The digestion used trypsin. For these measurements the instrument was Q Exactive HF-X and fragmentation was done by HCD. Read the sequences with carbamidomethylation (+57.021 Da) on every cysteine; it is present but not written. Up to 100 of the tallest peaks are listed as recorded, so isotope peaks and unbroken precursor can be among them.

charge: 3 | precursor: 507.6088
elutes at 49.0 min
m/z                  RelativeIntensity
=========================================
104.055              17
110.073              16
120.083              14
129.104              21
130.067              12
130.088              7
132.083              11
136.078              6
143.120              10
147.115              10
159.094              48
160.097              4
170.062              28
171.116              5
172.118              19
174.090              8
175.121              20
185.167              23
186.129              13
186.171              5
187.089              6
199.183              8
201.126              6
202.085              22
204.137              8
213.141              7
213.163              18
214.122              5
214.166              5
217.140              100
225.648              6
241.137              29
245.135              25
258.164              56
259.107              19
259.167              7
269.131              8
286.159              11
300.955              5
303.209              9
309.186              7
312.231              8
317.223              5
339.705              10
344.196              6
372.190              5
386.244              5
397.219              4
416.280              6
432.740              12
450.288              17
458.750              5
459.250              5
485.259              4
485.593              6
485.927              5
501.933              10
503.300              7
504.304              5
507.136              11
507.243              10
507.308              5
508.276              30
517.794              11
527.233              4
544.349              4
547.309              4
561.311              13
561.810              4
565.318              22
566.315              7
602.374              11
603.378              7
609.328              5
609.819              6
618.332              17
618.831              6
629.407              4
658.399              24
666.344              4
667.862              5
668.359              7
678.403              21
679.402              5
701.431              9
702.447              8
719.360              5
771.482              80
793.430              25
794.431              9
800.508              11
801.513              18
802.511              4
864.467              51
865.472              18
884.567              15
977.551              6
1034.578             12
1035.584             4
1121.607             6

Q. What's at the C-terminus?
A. Arginine (R)

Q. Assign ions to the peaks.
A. 175.121 is y1; 450.288 is y3; 225.648 is y3²⁺; 565.318 is y4; 678.403 is y5; 339.705 is y5²⁺; 793.430 is y6; 397.219 is y6²⁺; 864.467 is y7; 432.740 is y7²⁺; 977.551 is y8; 1034.578 is y9; 517.794 is y9²⁺; 1121.607 is y10; 561.311 is y10²⁺; 618.332 is y11²⁺; 667.862 is y12²⁺; 286.159 is b2; 547.309 is y4-H2O; 609.328 is y11-H2O²⁺; 609.819 is y11-NH3²⁺; 527.233 is b5-NH3; 258.164 is a2; 501.933 is p-NH3³⁺; 259.107 is internal NSG; 372.190 is internal NSGI; 120.083 is F immonium; 159.094 is W immonium; 160.097 is W immonium 13C; 259.167 is a2 13C; 561.810 is y10²⁺ 13C; 618.831 is y11²⁺ 13C; 668.359 is y12²⁺ 13C; 679.402 is y5 13C; 794.431 is y6 13C; 865.472 is y7 13C; 1035.584 is y9 13C

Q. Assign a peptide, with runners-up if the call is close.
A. WVNSGIADLDFKR
Est. probability: 99%
Close rivals: none found
Likely also present: MILNQLGVK, 2+, precursor 508.31. Ions: 147.115 is y1; 245.135 is b2; 303.209 is y3; 544.349 is y5; 658.399 is y6; 771.482 is y7; 884.567 is y8